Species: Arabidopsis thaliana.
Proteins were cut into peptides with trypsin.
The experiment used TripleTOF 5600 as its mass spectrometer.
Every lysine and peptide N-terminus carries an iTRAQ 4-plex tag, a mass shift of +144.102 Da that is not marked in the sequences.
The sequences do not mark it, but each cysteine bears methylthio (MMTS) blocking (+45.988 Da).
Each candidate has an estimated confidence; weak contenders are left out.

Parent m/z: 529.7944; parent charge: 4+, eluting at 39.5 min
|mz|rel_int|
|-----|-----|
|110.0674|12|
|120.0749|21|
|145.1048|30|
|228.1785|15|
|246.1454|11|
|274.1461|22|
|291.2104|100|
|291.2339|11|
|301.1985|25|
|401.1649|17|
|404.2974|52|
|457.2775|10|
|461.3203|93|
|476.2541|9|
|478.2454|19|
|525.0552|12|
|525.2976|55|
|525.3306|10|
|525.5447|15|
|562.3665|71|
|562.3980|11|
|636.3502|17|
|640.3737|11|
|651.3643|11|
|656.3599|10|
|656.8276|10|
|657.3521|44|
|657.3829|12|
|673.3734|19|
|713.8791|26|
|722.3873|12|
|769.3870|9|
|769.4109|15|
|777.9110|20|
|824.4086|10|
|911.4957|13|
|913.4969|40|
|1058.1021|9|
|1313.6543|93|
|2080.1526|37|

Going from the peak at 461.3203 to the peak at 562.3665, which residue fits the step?
The spacing comes out at 101.0462. That corresponds to threonine (T), residue mass 101.0477.

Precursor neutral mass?
Take the m/z, subtract 1.00728, multiply what remains by 4, and you get 2115.148 Da.

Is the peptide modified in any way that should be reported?
Nope.

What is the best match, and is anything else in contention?
EFGYKPSTDLQTGLK
Estimated probability: 0.99

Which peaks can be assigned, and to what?
  291.2104 y1
  401.1649 int(PSTD)
  404.2974 y2
  461.3203 y3
  478.2454 b3
  525.2976 precursor-18^4+
  525.5447 precursor-17^4+
  562.3665 y4
  713.8791 b10^2+
  769.3870 b11-17^2+
  777.9110 b11^2+
  913.4969 b5
  1313.6543 b9

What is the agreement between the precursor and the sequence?
The calculated m/z is 529.7967, so the error is -4.4 ppm.

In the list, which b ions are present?
b3, b5, b9, b10 and b11.

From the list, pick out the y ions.
y1, y2, y3 and y4.

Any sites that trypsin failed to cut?
No site was missed.